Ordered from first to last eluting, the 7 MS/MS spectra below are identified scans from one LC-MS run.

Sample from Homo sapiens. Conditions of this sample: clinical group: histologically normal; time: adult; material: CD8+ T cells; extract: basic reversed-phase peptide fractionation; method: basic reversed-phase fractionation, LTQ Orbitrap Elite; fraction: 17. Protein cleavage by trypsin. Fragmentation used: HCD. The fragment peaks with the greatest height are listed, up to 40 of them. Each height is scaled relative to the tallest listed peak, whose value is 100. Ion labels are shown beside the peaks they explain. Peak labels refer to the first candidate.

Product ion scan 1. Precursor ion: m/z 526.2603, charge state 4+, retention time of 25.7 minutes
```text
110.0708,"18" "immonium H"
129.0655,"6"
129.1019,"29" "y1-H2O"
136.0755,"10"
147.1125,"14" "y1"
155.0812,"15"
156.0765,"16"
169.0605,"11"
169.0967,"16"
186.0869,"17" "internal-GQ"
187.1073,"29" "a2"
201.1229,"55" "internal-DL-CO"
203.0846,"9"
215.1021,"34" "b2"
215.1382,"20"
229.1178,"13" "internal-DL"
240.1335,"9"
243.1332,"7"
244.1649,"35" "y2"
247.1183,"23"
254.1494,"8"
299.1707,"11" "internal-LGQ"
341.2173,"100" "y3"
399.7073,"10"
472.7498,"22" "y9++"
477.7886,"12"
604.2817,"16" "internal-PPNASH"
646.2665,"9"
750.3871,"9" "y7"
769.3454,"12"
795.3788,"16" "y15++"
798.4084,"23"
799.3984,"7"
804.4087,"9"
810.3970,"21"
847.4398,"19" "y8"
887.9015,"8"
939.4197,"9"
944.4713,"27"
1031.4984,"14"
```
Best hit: VDLGQN[Deamidated]GEEKSPPNASHPPK (90%)

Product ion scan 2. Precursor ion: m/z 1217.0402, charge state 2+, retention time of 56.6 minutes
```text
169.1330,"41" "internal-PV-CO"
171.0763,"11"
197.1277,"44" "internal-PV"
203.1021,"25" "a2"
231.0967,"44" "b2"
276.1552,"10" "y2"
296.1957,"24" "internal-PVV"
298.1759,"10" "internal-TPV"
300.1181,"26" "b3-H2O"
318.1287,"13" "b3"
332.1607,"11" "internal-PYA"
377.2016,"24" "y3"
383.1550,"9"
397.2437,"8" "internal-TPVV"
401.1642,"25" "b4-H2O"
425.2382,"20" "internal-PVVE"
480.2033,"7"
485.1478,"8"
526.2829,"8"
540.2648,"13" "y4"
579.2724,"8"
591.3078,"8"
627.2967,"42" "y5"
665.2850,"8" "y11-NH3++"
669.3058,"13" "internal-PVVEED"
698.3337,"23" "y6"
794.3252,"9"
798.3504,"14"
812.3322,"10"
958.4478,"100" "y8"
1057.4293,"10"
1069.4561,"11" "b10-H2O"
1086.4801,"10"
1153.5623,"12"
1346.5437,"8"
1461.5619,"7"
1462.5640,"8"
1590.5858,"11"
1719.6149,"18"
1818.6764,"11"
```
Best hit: TESTPVVEEDEMQPYASYTEK (90%)

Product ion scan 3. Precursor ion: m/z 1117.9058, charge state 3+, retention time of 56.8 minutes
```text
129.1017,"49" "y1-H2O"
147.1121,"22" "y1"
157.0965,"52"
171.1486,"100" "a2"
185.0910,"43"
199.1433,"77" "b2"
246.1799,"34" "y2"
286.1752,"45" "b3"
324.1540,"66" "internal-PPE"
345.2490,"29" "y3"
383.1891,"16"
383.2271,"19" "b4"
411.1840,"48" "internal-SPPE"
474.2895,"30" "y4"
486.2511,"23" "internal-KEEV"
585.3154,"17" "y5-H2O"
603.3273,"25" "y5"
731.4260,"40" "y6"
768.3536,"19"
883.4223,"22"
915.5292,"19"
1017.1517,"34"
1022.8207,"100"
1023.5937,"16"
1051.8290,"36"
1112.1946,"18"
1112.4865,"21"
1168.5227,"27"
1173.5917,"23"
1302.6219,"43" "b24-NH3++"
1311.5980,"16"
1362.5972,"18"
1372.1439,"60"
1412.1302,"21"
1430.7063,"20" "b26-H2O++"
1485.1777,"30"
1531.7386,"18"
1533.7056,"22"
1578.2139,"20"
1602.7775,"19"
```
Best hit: VVSPPEPEKEEAAKEEATKEEEAIKEEVVK (90%)

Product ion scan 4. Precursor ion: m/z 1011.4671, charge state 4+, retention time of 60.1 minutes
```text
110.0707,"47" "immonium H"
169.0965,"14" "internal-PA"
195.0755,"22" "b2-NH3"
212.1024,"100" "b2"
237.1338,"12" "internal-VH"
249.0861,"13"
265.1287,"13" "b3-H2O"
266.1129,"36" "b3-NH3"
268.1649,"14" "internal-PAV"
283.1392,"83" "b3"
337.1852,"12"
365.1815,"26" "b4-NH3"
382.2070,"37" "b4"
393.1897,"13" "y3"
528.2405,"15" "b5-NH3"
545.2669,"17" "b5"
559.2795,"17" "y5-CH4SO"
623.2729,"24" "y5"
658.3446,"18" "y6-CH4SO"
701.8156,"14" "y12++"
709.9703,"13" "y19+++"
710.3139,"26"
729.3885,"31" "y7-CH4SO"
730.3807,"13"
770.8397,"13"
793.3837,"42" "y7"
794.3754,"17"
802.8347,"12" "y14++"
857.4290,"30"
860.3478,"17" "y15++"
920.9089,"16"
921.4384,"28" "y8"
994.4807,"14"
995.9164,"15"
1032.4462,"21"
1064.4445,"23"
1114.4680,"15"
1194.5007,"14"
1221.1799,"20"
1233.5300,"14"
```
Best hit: NPAVYNFTHQGAGLNMTVHSALDSDEQSHQAVTEAM[Oxidation]R (90%)

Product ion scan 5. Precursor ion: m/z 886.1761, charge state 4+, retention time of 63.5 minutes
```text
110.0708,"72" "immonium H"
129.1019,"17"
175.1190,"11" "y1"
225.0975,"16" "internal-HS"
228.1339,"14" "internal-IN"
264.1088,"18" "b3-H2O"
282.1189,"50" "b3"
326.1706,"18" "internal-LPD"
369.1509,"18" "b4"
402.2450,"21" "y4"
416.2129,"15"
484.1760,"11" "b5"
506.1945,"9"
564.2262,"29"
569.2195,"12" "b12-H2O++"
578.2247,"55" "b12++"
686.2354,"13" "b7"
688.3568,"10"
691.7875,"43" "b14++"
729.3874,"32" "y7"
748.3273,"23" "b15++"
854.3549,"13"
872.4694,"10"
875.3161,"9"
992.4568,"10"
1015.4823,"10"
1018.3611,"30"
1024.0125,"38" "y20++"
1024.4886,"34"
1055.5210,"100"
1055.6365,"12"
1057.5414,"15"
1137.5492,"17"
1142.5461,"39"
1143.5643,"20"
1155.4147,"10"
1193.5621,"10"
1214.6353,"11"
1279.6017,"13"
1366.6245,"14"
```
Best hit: SGHSDSN[Deamidated]GFAGHINLPDLVQQSHSPAGTPTEGLGR (90%)

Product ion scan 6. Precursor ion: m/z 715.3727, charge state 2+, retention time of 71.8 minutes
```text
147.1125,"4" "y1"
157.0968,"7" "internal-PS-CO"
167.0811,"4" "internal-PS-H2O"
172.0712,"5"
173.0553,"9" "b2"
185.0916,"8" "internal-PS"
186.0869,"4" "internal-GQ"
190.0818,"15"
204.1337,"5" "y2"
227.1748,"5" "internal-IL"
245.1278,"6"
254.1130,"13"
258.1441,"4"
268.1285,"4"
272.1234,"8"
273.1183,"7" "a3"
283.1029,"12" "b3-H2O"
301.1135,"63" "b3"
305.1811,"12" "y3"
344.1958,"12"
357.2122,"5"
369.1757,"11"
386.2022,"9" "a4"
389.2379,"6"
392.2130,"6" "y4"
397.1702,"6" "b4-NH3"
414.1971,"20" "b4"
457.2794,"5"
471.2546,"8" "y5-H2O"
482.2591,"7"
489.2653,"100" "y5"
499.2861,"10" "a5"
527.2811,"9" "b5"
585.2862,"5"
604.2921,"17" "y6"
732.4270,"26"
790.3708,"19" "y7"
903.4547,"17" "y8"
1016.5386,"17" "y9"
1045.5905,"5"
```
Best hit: N[Deamidated]GQILLWDPSTGK (90%); else NGQ[Deamidated]ILLWDPSTGK (10%)
Same sequence; the site is what is uncertain.

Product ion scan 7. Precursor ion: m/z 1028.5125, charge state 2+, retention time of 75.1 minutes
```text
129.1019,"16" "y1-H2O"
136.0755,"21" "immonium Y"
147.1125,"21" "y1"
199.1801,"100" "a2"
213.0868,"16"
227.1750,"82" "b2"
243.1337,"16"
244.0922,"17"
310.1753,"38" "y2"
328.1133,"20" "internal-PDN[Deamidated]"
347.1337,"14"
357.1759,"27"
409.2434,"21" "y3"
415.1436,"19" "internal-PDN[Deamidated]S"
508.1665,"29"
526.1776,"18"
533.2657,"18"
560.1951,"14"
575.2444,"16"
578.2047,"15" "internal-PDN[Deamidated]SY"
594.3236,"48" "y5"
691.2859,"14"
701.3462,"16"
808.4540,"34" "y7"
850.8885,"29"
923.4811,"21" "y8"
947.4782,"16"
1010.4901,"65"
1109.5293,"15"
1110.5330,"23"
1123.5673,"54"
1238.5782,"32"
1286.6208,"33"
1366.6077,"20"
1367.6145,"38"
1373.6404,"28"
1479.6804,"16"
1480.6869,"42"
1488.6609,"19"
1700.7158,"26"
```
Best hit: IIEPDN[Deamidated]SYISDTLGQVYK (90%)